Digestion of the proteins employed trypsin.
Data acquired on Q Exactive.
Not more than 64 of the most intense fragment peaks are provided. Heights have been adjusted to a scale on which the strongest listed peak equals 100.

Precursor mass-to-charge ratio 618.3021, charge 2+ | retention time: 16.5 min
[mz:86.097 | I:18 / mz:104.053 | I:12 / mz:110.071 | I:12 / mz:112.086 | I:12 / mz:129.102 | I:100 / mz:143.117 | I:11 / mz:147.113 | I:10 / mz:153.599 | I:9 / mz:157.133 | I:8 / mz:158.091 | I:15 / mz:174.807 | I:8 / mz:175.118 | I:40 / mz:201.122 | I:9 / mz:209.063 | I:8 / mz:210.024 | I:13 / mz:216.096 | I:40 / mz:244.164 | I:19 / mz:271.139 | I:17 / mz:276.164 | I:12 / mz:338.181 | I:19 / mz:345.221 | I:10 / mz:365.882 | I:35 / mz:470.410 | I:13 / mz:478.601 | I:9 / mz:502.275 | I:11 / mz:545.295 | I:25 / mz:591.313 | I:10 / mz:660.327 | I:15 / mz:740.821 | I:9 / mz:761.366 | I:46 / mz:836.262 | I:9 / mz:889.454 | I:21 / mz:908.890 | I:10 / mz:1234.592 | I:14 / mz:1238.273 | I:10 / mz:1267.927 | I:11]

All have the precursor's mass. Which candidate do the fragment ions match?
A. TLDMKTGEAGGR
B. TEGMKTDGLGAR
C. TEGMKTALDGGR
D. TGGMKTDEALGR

Option D, TGGMKTDEALGR. Matched b and y ion counts: 1 for A, 1 for B, 1 for C and 6 for D.

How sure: 0.99
Peak assignments: 761.366 is y7, 175.118 is y1, 216.096 is b3, 545.295 is y5, 889.454 is y8, 86.097 is imm. L/I, 158.091 is y1-NH3, 660.327 is y6, 104.053 is imm. M, 112.086 is imm. R-NH3, 345.221 is y3